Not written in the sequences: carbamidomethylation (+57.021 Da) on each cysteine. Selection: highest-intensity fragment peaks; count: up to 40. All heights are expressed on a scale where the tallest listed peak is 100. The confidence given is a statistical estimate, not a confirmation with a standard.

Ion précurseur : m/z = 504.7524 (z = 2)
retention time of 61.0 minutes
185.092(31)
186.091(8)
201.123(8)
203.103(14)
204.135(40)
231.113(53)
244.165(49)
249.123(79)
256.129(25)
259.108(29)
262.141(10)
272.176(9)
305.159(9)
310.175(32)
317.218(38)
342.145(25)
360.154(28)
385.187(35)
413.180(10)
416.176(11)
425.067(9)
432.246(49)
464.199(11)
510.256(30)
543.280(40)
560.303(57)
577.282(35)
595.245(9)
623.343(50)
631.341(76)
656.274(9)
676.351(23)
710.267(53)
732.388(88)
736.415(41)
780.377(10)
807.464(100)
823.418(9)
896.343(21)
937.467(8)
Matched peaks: 204.135 [y2 +GK], 317.218 [y3 +L], 432.246 [y4 +N(+0.98)], 560.303 [y5 +Q], 631.341 [y6 +A], 732.388 [y7 +T], 543.280 [y5-NH3], 259.108 [b2-H2O], 360.154 [b3-H2O], 249.123 [a2], 416.176 [internal TAQN(+0.98)]
Leading candidate: EFTAQN(+0.98)LGK
Chance of being right: 0.99
Elemental formula: C44H69N11O16
Calculated monoisotopic mass: 1007.4924 Da
Precursor error: -2.1 ppm
Source protein: Eukaryotic translation initiation factor 3 subunit H (EIF3H, O15372)
Location: 332-340
Protein's organism: Homo sapiens
Measured neutral mass: 1007.490 Da
Order not shown by the fragments: E1-F2, G8-K9

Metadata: The material is from Homo sapiens. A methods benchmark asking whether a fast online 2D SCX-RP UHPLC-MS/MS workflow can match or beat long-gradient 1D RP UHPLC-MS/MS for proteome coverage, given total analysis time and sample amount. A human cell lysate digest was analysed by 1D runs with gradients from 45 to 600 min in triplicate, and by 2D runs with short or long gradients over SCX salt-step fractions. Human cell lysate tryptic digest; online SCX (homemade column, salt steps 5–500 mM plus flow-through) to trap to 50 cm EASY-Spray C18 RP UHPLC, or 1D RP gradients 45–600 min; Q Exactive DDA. Sample details: run type: fraction series; material: cell lysate tryptic digest; method: 2D SCX-RP UHPLC-MS/MS, long gradients; fraction: SCX 10 mM salt step. Enzyme: trypsin. Fragmentation used: HCD.